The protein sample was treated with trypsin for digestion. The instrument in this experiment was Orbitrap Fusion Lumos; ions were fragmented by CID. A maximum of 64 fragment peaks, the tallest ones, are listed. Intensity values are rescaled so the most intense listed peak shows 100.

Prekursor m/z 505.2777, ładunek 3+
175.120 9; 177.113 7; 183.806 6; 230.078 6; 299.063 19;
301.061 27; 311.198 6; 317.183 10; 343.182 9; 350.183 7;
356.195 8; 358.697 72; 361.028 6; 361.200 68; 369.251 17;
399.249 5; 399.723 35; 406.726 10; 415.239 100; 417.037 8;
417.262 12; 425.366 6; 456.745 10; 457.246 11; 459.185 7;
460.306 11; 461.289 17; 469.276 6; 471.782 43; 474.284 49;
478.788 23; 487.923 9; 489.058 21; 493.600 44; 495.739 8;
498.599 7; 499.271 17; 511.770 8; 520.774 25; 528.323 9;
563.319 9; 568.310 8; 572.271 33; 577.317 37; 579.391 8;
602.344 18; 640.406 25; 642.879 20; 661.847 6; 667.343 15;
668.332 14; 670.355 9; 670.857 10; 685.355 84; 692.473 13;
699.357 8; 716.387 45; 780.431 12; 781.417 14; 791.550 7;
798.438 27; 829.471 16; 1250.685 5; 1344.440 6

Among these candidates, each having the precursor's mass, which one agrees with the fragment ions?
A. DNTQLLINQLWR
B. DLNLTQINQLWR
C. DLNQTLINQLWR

Candidate A.

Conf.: 99%
Peak annotations: y(1) (175.120) | b(2) (230.078) | y(5)-NH3 2+ (350.183) | int INQ (356.195) | y(5) 2+ (358.697) | y(2) (361.200) | y(6)-NH3 2+ (406.726) | y(6) 2+ (415.239) | b(4) (459.185) | int LINQ (469.276) | y(7) 2+ (471.782) | y(3) (474.284) | parent-H2O 3+ (499.271) | y(8) 2+ (528.323) | b(5) (572.271) | y(4) (602.344) | y(10) 2+ (642.879) | b(6)-H2O (667.343) | b(6)-NH3 (668.332) | b(6) (685.355) | y(5)-NH3 (699.357) | y(5) (716.387) | b(7)-H2O (780.431) | b(7)-NH3 (781.417) | b(7) (798.438) | y(6) (829.471)